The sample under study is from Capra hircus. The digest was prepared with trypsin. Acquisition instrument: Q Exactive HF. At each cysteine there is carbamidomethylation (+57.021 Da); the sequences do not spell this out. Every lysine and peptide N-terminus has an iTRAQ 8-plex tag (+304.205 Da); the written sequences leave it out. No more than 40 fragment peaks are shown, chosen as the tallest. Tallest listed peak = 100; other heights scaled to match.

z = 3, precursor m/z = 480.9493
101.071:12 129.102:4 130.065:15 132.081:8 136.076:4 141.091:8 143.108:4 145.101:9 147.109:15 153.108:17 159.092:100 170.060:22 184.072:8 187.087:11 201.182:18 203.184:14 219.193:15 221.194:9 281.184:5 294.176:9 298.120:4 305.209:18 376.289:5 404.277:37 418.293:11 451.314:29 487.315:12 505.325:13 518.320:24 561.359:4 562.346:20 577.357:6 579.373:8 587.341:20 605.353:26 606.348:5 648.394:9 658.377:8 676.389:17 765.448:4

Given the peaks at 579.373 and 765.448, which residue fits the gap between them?
For a gap of 186.075, the match is tryptophan (W), with residue mass 186.079.

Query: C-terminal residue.
Residue: lysine (K).

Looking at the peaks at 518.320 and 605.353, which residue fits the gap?
With a residue mass of 87.032, serine (S) matches the gap of 87.033.

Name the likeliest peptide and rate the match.
VNSAWQK
Chance of being right: 99%
Close rivals: none

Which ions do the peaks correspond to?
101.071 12 Imm-Q
129.102 4 unknown
130.065 15 unknown
132.081 8 unknown
136.076 4 unknown
141.091 8 unknown
143.108 4 unknown
145.101 9 unknown
147.109 15 unknown
153.108 17 unknown
159.092 100 Imm-W
170.060 22 unknown
184.072 8 unknown
187.087 11 unknown
201.182 18 unknown
203.184 14 unknown
219.193 15 unknown
221.194 9 unknown
281.184 5 unknown
294.176 9 unknown
298.120 4 unknown
305.209 18 tag ion
376.289 5 unknown
404.277 37 b1
418.293 11 unknown
451.314 29 y1
487.315 12 unknown
505.325 13 unknown
518.320 24 b2
561.359 4 y2-H2O
562.346 20 y2-NH3
577.357 6 a3
579.373 8 y2
587.341 20 b3-H2O
605.353 26 b3
606.348 5 unknown
648.394 9 a4
658.377 8 b4-H2O
676.389 17 b4
765.448 4 y3

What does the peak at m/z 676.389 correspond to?
The signal at m/z 676.389 is annotated b4: the first 4 residues (VNSA), charge 1+.

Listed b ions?
b1, b2, b3 and b4.

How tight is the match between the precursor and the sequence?
By calculation the m/z is 480.9522, which means an error of -5.9 ppm.

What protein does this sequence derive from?
Pyridoxal phosphate homeostasis protein (PLPBP, A0A452FU89), residues 126 to 132.